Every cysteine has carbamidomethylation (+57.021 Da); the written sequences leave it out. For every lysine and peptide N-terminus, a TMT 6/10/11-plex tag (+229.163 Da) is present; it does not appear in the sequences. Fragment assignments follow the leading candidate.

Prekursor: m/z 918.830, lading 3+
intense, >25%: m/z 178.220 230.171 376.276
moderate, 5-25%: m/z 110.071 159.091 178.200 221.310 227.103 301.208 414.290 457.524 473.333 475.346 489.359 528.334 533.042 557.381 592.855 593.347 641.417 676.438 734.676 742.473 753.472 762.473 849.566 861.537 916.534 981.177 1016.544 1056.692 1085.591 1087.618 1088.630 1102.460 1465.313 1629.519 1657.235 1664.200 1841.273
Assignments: y1 376.276, y2 489.359, y4 762.473, y5 861.537, y7 1087.618, y8^2 592.855, b1 301.208, b2 414.290, b3 528.334, b4 641.417, b5 742.473, b7 1016.544, imm W 159.091, intact tag 230.171, y7 iso1 1088.630
Candidates:
* ALNLTCNVWGDPPPEVSWLK (99%)
Matched intensity: 46%
Bonds covered: 12 of 19
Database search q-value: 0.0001
From protein: Myomesin-1 (Myom1, Q62234)
Protein positions: 1571-1590
Observed mass: 2753.468 Da
Stretches of unproven order: C6-N7, V8-P12, P14-E15, S17-W18

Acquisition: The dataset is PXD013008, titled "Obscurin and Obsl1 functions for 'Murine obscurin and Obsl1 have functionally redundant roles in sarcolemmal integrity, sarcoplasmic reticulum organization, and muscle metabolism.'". Sample species: Mus musculus. Sample conditions: run type: fraction series; material: tibialis anterior muscle. Cleaved with trypsin. Peptides were fragmented with HCD and the spectra were recorded on LTQ Orbitrap Elite.